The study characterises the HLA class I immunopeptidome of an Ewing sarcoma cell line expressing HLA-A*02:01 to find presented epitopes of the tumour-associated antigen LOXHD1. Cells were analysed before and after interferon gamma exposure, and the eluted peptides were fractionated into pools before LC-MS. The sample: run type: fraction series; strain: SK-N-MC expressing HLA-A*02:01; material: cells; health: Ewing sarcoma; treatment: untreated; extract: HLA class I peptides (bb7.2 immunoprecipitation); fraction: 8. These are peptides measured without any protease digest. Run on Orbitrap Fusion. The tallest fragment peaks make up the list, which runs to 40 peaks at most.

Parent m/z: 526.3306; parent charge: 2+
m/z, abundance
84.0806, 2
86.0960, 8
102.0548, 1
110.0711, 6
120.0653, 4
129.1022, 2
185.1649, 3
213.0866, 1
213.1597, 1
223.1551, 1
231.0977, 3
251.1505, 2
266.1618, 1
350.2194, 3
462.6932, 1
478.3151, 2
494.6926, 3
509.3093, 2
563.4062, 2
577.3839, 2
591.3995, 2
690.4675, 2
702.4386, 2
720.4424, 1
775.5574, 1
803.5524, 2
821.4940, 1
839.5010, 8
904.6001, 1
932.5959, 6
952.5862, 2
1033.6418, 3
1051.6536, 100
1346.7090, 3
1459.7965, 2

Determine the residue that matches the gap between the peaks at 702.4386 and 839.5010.
The gap amounts to 137.0624; the matching residue is histidine (H) at residue mass 137.0589.

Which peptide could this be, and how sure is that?
VLHKVLLET
Confidence: 99%

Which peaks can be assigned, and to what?
  120.07 y1
  702.44 y6
  839.50 y7
  952.59 y8
  213.16 b2
  350.22 b3
  478.32 b4
  577.38 b5
  690.47 b6
  803.55 b7
  932.60 b8
  102.05 y1-H2O
  231.10 y2-H2O
  821.49 y7-H2O
  185.16 a2
  775.56 a7
  904.60 a8
  1051.65 precursor
  84.08 imm. K-NH3
  86.10 imm. L/I
  110.07 imm. H

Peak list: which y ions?
y1, y6, y7 and y8.

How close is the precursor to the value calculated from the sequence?
The deviation from the calculated m/z of 526.3291 is +2.8 ppm.

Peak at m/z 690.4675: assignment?
mz=690.4675; ion=b6; description=the first 6 residues (VLHKVL), charge 1+